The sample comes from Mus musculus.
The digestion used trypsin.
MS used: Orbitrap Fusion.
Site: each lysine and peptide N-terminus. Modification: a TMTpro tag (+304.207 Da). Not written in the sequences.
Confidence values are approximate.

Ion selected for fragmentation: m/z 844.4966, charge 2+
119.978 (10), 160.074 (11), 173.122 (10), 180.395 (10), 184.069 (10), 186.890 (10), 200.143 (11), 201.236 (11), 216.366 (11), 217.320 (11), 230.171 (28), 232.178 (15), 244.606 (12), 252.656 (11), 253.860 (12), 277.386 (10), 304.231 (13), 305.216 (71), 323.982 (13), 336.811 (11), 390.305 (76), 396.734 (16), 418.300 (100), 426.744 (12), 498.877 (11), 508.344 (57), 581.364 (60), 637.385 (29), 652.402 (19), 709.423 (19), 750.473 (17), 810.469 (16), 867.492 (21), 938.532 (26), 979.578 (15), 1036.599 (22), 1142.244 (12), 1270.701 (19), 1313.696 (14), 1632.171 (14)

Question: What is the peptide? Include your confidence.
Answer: IYAGTGALEGK (99%)

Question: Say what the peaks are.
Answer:
508.344,y2
637.385,y3
750.473,y4
979.578,y7
1036.599,y8
1270.701,y10
418.300,b1
581.364,b2
652.402,b3
709.423,b4
810.469,b5
867.492,b6
938.532,b7
390.305,a1
305.216,tag ion

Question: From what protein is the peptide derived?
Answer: Synaptojanin-1 (Synj1, Q8CHC4), residues 439 to 449.

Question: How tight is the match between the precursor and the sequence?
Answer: Compared with the calculated m/z (844.4974), the error amounts to -0.9 ppm.